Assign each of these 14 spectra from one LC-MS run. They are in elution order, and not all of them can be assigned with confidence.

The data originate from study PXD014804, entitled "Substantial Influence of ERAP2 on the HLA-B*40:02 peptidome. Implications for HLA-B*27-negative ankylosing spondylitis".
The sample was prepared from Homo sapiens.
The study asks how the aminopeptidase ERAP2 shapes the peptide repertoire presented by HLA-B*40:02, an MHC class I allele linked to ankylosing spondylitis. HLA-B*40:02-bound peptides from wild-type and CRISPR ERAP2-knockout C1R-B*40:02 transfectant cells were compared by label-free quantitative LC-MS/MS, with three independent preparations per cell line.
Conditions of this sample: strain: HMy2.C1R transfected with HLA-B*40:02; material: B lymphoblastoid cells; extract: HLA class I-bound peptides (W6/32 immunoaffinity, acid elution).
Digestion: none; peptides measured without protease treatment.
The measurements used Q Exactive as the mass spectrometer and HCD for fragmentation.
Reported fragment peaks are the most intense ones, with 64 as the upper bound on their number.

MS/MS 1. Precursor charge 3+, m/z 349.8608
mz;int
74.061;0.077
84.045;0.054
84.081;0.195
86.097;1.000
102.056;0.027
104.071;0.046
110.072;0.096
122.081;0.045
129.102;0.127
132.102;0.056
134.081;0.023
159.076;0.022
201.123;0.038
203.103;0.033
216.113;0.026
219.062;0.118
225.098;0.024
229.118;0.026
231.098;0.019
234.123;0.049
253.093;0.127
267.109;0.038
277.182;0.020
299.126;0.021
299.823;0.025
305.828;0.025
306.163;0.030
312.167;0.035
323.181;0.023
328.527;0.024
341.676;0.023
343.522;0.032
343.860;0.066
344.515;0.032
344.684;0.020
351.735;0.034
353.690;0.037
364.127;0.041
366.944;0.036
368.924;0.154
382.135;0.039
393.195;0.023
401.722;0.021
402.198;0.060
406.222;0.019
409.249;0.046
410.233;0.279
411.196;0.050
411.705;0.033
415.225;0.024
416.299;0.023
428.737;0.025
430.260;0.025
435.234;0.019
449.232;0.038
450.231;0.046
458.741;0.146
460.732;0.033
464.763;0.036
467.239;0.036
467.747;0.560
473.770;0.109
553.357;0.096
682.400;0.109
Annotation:
y1 +L: 132.102
y3 +RK: 416.299
y4 +H: 553.357
y4++: 277.182
y5 +E: 682.400
y6++ +H: 410.233
y7++ +D: 467.747
y7+++: 312.167
b2 +ID: 229.118
b7++: 458.741
y6-NH3++: 401.722
b7-NH3++: 450.231
a2: 201.123
precursor-H2O+++: 343.860
DH-CO internal: 225.098
DH internal: 253.093
HE internal: 267.109
DHE-H2O internal: 364.127
DHE internal: 382.135
immonium E-H2O: 84.045
immonium K-NH3: 84.081
immonium L/I: 86.097
immonium E: 102.056
immonium H: 110.072
Proposed sequence: IDHEHRKL
ID confidence: very high
Not ruled out: none close
Bonds covered: 6 of 7

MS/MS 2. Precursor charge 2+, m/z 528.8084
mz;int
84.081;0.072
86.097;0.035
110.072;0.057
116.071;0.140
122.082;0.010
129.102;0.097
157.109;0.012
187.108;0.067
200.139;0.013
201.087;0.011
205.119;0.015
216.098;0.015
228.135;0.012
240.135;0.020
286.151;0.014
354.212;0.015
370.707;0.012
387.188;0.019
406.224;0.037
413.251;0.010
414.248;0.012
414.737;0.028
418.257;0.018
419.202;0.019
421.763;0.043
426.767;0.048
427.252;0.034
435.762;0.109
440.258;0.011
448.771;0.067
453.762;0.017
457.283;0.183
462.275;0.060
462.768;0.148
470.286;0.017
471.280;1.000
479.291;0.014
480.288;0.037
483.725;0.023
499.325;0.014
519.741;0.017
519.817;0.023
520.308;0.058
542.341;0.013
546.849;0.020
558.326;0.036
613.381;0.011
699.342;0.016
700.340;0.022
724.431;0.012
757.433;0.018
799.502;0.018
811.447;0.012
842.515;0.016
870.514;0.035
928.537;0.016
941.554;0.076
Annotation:
y1 +P: 116.071
y2 +A: 187.108
b2 +RE: 286.151
b3 +K: 414.248
b4 +K: 542.341
b6 +TN: 757.433
b7 +L: 870.514
b7++: 435.762
b8 +A: 941.554
b8++: 471.280
b6-NH3++: 370.707
b7-NH3++: 427.252
b8-H2O++: 462.275
b8-NH3++: 462.768
NL-CO internal: 200.139
TN internal: 216.098
NL internal: 228.135
immonium K-NH3: 84.081
immonium L/I: 86.097
Proposed sequence: REKKTNLAP
ID confidence: high
Not ruled out: none close
Bonds covered: 6 of 8
From protein: Replication termination factor 2 (RTF2, Q9BY42)

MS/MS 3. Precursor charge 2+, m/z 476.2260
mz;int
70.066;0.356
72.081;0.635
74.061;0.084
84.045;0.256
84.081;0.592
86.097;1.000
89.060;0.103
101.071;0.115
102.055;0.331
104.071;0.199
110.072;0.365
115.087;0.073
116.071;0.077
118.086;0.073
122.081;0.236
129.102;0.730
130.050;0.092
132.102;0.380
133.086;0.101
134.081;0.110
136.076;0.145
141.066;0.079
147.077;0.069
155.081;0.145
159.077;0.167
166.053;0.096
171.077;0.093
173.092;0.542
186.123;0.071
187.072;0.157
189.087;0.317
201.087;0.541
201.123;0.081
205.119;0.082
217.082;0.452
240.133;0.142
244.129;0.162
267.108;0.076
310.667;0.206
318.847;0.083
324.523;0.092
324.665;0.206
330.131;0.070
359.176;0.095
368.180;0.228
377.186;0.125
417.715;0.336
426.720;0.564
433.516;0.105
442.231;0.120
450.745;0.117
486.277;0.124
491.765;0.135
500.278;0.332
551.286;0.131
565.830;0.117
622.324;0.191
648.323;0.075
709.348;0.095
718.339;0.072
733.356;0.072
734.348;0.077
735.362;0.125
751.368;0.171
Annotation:
y1 +V: 118.086
y5: 551.286
y6 +A: 622.324
y7 +E: 751.368
b2 +AE: 201.087
b3 +E: 330.131
y2-CH4SO: 201.123
y7-H2O: 733.356
a2: 173.092
immonium V: 72.081
immonium T: 74.061
immonium E-H2O: 84.045
immonium K-NH3: 84.081
immonium E: 102.055
Proposed sequence: AEEAGKTM[+15.9949]V
ID confidence: moderate
Not ruled out: none close

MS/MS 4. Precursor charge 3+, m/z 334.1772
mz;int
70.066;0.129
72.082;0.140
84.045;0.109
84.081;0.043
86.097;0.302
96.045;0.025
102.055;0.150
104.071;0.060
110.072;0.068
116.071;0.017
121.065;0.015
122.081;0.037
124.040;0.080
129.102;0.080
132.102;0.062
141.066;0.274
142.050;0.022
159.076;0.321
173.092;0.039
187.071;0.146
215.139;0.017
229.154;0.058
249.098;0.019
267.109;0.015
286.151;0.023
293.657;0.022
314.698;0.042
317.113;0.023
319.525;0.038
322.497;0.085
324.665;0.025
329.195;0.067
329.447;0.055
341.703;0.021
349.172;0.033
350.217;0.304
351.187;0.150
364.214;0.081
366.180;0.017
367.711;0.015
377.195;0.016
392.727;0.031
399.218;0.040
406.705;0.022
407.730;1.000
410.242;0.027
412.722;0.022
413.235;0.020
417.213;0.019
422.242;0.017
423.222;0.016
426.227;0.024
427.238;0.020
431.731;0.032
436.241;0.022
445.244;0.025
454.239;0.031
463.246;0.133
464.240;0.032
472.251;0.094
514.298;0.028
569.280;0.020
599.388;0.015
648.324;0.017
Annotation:
y1 +L: 132.102
y2 +P: 229.154
y4 +ER: 514.298
y6++ +GR: 364.214
y7++ +S: 407.730
y8++ +E: 472.251
b2 +GE: 187.071
y7-NH3++: 399.218
y8-H2O++: 463.246
a2: 159.076
RE internal: 286.151
immonium P: 70.066
immonium E-H2O: 84.045
immonium L/I: 86.097
immonium E: 102.055
Proposed sequence: GESGRERPL
ID confidence: high
Not ruled out: none close
Bonds covered: 6 of 8
From protein: Ubiquitin carboxyl-terminal hydrolase 11 (USP11, P51784)

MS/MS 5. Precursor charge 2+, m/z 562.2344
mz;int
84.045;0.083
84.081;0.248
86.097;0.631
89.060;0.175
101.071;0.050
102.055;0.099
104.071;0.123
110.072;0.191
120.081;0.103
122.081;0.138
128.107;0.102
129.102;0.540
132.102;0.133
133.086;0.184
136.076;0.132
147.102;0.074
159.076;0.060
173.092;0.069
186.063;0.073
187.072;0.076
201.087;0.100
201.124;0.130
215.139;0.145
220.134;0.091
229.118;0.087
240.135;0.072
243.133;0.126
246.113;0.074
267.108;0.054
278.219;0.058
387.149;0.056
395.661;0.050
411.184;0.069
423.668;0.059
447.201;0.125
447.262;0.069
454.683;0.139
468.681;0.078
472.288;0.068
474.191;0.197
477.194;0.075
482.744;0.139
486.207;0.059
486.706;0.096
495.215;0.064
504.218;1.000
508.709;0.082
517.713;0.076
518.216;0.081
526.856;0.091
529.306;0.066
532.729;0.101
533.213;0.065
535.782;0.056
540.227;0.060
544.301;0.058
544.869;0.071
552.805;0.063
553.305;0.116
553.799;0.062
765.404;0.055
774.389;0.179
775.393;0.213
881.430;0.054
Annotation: none
Proposed sequence: no confident match

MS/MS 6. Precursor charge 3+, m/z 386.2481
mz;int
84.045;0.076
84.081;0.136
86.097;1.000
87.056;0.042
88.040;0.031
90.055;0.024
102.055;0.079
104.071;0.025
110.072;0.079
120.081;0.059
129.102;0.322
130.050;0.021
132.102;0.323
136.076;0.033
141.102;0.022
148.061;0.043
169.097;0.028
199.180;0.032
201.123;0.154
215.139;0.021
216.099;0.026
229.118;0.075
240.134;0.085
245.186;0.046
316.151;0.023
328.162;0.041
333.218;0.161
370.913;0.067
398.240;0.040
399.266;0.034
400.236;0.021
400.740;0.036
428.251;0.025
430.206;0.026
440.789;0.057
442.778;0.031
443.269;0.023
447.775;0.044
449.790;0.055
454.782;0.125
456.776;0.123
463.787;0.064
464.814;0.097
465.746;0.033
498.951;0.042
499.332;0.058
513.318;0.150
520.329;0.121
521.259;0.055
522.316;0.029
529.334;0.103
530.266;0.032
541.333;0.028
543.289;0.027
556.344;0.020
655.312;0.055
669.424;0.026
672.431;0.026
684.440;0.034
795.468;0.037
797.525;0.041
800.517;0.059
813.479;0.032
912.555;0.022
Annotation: none
Proposed sequence: unassigned

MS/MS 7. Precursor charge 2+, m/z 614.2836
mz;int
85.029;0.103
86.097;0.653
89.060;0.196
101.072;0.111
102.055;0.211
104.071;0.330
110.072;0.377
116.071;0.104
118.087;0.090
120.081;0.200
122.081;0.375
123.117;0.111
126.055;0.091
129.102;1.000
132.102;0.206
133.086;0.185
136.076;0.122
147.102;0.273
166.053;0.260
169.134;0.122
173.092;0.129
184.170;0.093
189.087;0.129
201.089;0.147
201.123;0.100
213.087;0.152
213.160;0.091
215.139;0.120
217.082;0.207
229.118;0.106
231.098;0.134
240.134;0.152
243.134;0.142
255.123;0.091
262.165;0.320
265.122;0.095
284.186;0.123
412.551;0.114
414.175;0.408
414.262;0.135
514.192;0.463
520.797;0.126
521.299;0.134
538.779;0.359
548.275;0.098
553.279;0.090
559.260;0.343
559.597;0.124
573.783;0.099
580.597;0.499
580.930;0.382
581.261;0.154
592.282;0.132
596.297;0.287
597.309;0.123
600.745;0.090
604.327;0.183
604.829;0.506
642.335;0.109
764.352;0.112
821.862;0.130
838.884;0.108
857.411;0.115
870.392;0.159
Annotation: none
Proposed sequence: no peptide assigned

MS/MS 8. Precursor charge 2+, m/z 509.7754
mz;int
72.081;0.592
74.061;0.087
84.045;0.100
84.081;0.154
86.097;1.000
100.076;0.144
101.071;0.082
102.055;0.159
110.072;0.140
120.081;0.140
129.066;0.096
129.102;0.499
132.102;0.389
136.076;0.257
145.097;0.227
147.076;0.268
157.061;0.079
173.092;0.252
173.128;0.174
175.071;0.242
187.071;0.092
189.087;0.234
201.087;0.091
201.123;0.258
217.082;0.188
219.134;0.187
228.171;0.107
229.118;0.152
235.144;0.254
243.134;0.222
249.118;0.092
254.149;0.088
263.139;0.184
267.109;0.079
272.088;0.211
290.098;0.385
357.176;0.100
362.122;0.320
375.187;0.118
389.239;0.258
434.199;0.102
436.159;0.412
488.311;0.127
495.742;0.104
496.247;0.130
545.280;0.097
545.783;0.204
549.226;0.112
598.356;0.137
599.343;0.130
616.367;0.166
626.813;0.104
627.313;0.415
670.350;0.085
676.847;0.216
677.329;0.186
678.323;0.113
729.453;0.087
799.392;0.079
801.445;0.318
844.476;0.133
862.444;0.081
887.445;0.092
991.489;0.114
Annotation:
y1 +L: 132.102
y3 +KE: 389.239
y4 +V: 488.311
y5 +Q: 616.367
y6 +I: 729.453
y7 +D: 844.476
b2 +SS: 175.071
b3 +D: 290.098
b8: 887.445
y2-H2O: 243.134
y5-H2O: 598.356
y5-NH3: 599.343
b2-H2O: 157.061
b3-H2O: 272.088
a2: 147.076
DIQ internal: 357.176
immonium V: 72.081
immonium E-H2O: 84.045
immonium K-NH3: 84.081
immonium L/I: 86.097
immonium Q: 101.071
immonium E: 102.055
Proposed sequence: SSDIQVKEL
ID confidence: very high
Not ruled out: none close
Bonds covered: 6 of 8
From protein: Stathmin (STMN1, P16949)

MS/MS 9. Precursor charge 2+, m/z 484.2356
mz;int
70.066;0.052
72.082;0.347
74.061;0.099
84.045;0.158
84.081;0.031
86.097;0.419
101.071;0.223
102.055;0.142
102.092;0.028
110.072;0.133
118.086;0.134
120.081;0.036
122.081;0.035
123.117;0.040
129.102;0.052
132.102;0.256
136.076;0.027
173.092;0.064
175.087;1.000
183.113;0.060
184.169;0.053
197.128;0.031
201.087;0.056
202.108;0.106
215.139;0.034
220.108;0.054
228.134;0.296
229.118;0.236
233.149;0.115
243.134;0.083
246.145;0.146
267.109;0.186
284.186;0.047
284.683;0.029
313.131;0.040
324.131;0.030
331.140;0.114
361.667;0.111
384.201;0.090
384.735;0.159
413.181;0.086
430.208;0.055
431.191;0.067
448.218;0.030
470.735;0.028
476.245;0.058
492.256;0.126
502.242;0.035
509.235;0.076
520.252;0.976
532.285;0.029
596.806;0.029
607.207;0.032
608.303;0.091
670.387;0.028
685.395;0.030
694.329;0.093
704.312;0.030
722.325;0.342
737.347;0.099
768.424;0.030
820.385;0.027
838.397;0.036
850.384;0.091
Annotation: none
Proposed sequence: none found

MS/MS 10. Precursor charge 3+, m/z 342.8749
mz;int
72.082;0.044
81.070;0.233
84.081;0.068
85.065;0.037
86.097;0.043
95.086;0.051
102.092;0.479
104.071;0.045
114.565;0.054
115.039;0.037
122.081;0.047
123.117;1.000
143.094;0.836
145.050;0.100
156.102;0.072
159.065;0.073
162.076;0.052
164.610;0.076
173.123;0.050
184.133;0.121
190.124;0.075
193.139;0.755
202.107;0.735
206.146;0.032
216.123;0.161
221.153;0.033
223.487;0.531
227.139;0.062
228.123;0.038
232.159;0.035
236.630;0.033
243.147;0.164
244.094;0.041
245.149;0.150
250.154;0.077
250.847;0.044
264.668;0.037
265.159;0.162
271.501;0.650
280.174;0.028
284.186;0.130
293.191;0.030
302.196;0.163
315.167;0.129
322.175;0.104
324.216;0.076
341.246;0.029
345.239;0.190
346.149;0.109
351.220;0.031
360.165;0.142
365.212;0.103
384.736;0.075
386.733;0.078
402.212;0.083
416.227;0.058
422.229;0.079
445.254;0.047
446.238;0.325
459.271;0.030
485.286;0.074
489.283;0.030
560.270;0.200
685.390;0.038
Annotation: none
Proposed sequence: no confident match

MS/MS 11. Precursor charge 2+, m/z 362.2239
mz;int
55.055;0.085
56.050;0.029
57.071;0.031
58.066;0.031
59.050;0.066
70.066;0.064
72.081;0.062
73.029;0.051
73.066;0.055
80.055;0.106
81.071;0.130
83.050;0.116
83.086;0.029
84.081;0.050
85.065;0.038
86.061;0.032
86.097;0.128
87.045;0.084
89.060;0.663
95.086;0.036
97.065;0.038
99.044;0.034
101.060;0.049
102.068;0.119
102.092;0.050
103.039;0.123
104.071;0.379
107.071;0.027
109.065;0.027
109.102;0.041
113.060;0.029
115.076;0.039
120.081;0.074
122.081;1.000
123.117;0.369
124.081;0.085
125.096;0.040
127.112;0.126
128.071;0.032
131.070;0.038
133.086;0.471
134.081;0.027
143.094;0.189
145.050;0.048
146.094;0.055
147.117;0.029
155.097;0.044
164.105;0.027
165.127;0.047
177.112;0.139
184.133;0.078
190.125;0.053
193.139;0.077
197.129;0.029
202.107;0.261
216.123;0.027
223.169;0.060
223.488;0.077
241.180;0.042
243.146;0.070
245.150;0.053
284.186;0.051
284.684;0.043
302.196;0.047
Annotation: none
Proposed sequence: no reliable match

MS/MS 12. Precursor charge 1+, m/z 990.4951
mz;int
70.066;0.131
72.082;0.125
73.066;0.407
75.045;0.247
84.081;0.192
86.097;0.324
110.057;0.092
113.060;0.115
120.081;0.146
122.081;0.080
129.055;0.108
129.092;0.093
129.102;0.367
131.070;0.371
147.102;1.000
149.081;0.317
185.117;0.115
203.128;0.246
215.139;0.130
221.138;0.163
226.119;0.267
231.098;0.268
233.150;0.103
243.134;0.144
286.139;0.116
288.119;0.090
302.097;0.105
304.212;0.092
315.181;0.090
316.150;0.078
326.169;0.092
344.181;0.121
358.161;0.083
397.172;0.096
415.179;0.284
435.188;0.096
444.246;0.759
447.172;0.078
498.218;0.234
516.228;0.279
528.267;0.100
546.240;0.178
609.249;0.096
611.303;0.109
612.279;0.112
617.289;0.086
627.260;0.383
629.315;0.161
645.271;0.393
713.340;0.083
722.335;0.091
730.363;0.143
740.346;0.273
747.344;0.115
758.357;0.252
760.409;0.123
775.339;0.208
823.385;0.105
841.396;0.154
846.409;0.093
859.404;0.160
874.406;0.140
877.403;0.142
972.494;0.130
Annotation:
y2 +TL: 233.150
y7: 760.409
b2 +TE: 231.098
b3 +L: 344.181
b5 +GD: 516.228
b6 +E: 645.271
b7 +L: 758.357
b8 +T: 859.404
y2-H2O: 215.139
y6-H2O: 629.315
b5-H2O: 498.218
b6-H2O: 627.260
b7-H2O: 740.346
b8-H2O: 841.396
a7: 730.363
precursor-H2O: 972.494
LGD internal: 286.139
GDE internal: 302.097
DEL internal: 358.161
ELGD internal: 415.179
immonium L/I: 86.097
Proposed sequence: TELGDELTL
ID confidence: high
Not ruled out: none close
Bonds covered: 6 of 8
From protein: Sterol regulatory element-binding protein 2 (SREBF2, Q12772)

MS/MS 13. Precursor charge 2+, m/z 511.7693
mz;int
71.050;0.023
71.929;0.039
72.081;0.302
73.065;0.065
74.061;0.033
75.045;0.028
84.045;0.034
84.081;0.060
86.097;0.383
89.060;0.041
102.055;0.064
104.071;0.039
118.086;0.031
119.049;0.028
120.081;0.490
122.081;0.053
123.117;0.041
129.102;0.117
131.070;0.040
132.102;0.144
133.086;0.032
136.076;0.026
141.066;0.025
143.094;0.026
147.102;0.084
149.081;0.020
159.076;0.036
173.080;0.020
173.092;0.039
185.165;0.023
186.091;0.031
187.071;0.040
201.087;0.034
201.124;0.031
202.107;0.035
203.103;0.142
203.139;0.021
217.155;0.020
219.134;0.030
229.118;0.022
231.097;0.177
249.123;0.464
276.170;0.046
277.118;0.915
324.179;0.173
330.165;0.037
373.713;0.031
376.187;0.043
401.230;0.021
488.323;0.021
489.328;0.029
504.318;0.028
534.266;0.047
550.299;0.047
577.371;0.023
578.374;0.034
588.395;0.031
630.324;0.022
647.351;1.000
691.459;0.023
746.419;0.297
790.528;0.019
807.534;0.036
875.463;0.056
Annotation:
y1 +L: 132.102
y4 +FRD: 550.299
y5 +P: 647.351
y5++: 324.179
y6 +V: 746.419
y6++: 373.713
y7 +E: 875.463
b2 +FE: 277.118
b3 +V: 376.187
y2-H2O: 229.118
y5-NH3: 630.324
a2: 249.123
PFR internal: 401.230
immonium V: 72.081
immonium E-H2O: 84.045
immonium L/I: 86.097
immonium E: 102.055
immonium F: 120.081
Proposed sequence: FEVPFRDL
ID confidence: high
Not ruled out: none close
Bonds covered: 5 of 7
From protein: FACT complex subunit SPT16 (SUPT16H, Q9Y5B9)

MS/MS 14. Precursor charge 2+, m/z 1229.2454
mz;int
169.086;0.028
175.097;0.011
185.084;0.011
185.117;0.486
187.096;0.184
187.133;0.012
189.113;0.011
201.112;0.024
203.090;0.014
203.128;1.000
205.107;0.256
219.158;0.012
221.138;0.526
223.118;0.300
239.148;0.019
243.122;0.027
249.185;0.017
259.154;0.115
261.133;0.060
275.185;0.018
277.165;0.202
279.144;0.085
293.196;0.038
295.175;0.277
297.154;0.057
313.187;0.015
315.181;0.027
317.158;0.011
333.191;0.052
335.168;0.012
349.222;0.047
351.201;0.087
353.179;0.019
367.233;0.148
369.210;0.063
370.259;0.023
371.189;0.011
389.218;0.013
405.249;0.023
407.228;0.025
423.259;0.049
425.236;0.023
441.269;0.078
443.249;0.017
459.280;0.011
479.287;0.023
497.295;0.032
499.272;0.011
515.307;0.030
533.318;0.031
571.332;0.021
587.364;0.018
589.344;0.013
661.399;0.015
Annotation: none
Proposed sequence: none found